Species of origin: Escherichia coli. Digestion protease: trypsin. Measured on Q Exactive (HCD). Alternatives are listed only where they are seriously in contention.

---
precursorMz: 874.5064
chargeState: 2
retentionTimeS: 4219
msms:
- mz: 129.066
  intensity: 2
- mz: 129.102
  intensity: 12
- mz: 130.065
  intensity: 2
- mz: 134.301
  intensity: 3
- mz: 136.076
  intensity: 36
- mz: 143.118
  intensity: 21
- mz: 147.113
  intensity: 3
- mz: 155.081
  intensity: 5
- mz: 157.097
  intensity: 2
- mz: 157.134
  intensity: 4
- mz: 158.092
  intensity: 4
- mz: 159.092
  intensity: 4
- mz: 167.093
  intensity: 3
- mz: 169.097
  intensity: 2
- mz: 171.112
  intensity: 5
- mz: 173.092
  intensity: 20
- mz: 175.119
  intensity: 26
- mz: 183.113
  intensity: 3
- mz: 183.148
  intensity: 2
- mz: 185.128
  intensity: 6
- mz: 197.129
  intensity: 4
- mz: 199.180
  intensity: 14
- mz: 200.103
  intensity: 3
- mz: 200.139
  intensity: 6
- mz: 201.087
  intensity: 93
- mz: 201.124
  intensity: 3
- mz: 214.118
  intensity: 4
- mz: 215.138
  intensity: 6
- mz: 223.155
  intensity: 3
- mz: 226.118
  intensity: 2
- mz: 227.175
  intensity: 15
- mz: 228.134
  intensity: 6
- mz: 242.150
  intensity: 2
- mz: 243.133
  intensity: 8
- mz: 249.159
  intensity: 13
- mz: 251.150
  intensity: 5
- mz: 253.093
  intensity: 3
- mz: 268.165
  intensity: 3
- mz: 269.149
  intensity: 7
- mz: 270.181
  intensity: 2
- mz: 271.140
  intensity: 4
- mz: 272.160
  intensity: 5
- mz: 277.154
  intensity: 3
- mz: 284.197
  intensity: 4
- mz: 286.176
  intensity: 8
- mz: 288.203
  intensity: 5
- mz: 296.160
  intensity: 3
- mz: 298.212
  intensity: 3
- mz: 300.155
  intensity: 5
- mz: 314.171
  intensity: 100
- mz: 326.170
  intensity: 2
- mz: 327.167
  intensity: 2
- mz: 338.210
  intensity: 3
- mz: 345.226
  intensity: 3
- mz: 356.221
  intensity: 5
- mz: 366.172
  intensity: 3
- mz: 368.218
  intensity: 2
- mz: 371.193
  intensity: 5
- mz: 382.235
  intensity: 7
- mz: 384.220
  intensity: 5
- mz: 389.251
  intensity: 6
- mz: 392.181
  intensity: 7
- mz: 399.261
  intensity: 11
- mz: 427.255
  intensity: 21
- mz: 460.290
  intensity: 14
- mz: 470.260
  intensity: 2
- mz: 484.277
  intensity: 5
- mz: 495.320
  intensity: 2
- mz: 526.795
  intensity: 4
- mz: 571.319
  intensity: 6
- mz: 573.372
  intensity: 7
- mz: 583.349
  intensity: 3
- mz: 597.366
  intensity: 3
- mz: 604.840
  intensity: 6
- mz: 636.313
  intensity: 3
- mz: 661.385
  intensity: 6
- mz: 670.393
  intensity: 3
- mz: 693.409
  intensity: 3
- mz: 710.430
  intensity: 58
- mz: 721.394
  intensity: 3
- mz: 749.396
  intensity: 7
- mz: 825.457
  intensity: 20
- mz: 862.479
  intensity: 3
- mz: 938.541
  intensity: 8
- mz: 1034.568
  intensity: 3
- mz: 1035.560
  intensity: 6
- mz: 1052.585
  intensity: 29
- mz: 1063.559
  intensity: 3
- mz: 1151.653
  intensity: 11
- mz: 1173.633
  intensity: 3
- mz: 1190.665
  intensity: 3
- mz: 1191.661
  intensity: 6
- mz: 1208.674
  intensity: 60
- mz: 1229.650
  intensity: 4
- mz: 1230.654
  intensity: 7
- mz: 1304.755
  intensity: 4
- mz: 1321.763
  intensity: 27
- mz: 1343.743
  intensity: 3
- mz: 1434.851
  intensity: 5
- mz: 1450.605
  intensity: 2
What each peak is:
m/z 129.10: internal GV-CO
m/z 143.12: internal LG-CO
m/z 157.10: internal GV
m/z 157.13: internal IA-CO
m/z 158.09: y1-NH3
m/z 171.11: internal LG
m/z 173.09: a2
m/z 175.12: y1
m/z 185.13: internal IA
m/z 197.13: internal TL-H2O
m/z 199.18: internal LL-CO
m/z 200.14: internal NI-CO
m/z 201.09: b2
m/z 214.12: internal VN
m/z 215.14: internal TL
m/z 223.16: internal HI-CO
m/z 227.18: internal LL
m/z 228.13: internal NI
m/z 243.13: internal EL
m/z 251.15: internal HI
m/z 253.09: internal DH
m/z 270.18: internal LGV
m/z 271.14: internal GVN
m/z 284.20: internal LLG
m/z 286.18: a3
m/z 288.20: y2
m/z 296.16: b3-H2O
m/z 314.17: b3
m/z 389.25: y3
m/z 399.26: a4
m/z 427.26: b4
m/z 460.29: y4
m/z 526.80: y9^2
m/z 573.37: y5
m/z 597.37: b6
m/z 604.84: y11^2
m/z 661.39: y12^2
m/z 693.41: y6-NH3
m/z 710.43: y6
m/z 825.46: y7
m/z 938.54: y8
m/z 1034.57: y9-H2O
m/z 1035.56: y9-NH3
m/z 1052.59: y9
m/z 1151.65: y10
m/z 1190.67: y11-H2O
m/z 1208.67: y11
m/z 1321.76: y12
m/z 1434.85: y13
Shortlist:
* AELLLGVNIDHIATLR (99%)
Formula: C78H134N22O23
Monoisotopic mass: 1746.9992 Da
Intensity explained: 75%
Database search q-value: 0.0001
Protein: Pyridoxine 5'-phosphate synthase (pdxJ, P0A795)
Protein positions: 2-17
Species: Escherichia coli